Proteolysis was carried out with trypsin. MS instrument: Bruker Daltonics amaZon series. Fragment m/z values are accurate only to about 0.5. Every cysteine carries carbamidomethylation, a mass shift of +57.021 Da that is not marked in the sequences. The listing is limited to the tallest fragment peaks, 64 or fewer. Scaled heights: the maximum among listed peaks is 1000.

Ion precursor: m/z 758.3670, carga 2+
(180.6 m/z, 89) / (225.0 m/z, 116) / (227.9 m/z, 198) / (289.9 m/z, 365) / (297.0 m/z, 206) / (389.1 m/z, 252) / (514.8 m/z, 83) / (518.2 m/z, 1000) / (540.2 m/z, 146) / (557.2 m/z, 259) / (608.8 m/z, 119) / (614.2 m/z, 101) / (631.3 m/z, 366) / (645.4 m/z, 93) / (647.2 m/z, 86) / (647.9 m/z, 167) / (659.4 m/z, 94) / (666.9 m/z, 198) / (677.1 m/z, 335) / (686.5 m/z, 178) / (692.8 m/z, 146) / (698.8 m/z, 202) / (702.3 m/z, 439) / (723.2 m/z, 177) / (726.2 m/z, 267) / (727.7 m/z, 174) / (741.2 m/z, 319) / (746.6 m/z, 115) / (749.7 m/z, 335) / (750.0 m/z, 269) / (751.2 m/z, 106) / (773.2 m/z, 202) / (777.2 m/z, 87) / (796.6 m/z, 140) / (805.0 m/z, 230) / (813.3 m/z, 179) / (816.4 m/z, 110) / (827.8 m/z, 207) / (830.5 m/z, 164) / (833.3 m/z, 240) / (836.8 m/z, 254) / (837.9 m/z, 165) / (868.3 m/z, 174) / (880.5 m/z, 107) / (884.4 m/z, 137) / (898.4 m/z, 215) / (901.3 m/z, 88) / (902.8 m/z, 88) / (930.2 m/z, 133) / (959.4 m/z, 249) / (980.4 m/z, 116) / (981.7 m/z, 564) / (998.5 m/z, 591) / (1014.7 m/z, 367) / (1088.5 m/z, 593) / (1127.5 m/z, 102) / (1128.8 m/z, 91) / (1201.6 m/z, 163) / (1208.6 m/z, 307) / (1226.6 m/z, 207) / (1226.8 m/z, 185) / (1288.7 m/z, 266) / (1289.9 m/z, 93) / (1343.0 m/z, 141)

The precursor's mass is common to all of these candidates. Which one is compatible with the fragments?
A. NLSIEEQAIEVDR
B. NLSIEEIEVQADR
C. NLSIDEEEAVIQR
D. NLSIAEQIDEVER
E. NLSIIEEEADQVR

A, namely NLSIEEQAIEVDR. b and y ions matched in the spectrum: 16 for A, 10 for B, 5 for C, 5 for D and 4 for E.

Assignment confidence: 0.99
Peaks accounted for: y2 (289.9), y3 (389.1), y4 (518.2), y5 (631.3), y6 (702.3), y7 (830.5), y8 (959.4), y9 (1088.5), y10 (1201.6), b5 (557.2), b9 (998.5), b10 (1127.5), b11 (1226.6), y7-NH3 (813.3), b3-H2O (297.0), b5-NH3 (540.2), b8-NH3 (868.3), b9-H2O (980.4), b11-H2O (1208.6), prec-H2O++ (749.7)